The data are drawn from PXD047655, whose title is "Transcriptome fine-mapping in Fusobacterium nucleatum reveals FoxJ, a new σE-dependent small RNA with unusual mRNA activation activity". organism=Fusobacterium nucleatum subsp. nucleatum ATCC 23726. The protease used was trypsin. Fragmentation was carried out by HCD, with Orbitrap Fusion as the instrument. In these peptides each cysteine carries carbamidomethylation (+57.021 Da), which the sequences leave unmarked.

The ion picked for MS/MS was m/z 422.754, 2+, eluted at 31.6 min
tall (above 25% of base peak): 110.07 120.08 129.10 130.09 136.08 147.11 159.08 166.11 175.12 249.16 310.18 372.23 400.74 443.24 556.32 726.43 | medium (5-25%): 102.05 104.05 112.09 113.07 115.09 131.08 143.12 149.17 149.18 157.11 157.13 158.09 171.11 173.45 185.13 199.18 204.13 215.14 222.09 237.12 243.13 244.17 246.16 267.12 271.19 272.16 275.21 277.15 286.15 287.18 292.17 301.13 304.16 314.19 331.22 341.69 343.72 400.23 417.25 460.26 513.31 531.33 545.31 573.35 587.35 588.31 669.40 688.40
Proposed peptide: TGIIERR
Confidence: confident, 99%
Mods: none | Calculated monoisotopic mass: 843.4926 Da | Intensity explained: 36% | Protein match: Beta-ketoacyl-[acyl-carrier-protein] synthase III (fabH, Q8RGX7) | Residues: 38-44 | Precursor neutral mass: 843.493 Da | Order not shown by the fragments: none
What each peak is: 102.05 is immonium E; 112.09 is immonium R-NH3; 131.08 is a_2+; 157.11 is y_1-H2O+; 158.09 is y_1-NH3+; 159.08 is b_2+; 175.12 is y_1+; 244.17 is a_3+; 272.16 is b_3+; 287.18 is y_4++; 314.19 is y_2-NH3+; 331.22 is y_2+; 343.72 is y_5++; 372.23 is y_6++; 443.24 is y_3-NH3+; 460.26 is y_3+; 556.32 is y_4-NH3+; 573.35 is y_4+; 669.40 is y_5-NH3+; 726.43 is y_6-NH3+